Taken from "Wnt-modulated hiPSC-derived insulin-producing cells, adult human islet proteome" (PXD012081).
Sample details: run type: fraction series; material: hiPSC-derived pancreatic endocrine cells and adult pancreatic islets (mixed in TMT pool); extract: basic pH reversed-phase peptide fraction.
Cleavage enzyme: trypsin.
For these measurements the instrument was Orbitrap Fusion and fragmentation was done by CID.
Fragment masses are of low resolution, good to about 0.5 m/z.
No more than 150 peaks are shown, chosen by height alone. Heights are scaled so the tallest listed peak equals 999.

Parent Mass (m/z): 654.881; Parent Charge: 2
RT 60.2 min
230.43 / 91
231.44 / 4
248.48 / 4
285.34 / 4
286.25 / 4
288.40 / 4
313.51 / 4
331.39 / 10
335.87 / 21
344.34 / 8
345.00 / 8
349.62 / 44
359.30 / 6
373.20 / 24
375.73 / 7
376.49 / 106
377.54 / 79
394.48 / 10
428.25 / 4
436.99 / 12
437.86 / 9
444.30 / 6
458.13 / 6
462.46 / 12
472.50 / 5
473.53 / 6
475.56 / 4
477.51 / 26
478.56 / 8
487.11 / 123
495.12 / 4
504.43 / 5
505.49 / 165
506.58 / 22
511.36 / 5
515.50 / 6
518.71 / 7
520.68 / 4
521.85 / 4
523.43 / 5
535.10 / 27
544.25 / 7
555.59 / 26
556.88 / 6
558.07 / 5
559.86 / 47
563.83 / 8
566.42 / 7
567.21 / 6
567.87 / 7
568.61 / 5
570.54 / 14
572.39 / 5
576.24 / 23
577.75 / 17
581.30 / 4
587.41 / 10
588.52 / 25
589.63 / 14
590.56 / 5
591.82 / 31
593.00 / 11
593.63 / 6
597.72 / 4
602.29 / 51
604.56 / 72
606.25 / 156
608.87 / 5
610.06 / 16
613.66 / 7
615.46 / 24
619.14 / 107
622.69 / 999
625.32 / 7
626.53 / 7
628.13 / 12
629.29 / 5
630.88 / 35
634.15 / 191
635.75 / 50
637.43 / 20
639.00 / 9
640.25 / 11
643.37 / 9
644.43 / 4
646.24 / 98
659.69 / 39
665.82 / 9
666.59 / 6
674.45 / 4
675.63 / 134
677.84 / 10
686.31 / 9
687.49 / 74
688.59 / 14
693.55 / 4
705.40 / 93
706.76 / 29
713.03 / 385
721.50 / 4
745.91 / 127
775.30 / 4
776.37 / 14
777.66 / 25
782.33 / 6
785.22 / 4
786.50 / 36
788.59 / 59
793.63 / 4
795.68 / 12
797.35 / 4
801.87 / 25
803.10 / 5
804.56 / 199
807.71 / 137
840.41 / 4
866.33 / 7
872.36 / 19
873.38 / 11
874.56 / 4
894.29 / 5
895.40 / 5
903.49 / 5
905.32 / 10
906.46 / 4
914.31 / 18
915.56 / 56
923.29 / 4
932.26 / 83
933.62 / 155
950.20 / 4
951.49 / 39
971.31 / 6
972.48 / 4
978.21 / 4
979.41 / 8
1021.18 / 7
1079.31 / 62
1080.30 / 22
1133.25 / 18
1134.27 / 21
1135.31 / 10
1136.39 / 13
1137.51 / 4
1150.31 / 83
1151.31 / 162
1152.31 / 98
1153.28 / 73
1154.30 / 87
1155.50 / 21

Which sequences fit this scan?
[+229.1629]-FQEAVEK[+229.1629], almost certain

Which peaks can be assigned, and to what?
y5 or b5 804.56
y2 or b2 505.49
a3 606.25
b6 933.62
y4 675.63
y1 376.49
parent-H2O++ 646.24
b4 705.40
b4-H2O 687.49
y3 604.56
a2 477.51
b4-H2O M+1 688.59